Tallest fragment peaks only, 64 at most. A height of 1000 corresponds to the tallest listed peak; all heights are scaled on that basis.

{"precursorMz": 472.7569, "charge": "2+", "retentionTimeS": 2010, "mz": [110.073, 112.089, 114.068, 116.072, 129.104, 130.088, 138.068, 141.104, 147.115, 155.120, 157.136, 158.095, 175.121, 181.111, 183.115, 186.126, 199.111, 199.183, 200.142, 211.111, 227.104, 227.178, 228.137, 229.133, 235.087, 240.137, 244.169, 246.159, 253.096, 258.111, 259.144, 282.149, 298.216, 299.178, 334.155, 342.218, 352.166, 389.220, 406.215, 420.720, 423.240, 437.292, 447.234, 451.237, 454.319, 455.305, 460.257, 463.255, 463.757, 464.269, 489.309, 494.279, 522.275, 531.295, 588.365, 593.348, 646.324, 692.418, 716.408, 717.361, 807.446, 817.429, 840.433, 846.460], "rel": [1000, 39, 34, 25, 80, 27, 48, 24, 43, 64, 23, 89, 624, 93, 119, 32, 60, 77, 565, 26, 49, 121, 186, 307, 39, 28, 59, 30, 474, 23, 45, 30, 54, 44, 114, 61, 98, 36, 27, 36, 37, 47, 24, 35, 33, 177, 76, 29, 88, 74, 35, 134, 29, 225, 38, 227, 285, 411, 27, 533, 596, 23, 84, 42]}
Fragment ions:
imm(H): 110.07
y1: 175.12
y7: 807.45
b2: 253.10
y6: 692.42
y5: 593.35
y4: 494.28
b3-H2O: 334.16
b3: 352.17
y1-NH3: 158.10
parent-H2O²⁺: 463.76
y2-NH3: 259.14
b2-H2O: 235.09
imm(R-NH3): 112.09
y3: 423.24
b4: 451.24
b5: 522.28
y3-NH3: 406.22
Candidate sequences:
- HDVVAFTR [very high, 99%]
Modifications: none; Elemental formula: C42H65N13O12; Error: +12.4 ppm; Explained intensity: 50%; Observed mass: 943.499 Da
Probable second peptide in the scan: NLADAAVDR (2+), giving b2 228.14, b3 299.18, y3 389.22, y4 460.26, y5 531.30, y6 646.32, y7 717.36

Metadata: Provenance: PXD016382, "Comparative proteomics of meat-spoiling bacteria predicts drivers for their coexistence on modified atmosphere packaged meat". The sample: material: bacterial cells; medium: meat simulation medium; time: exponential growth phase. Digestion: trypsin. The peptide ions were fragmented by HCD; the mass spectrometer was Q Exactive HF-X.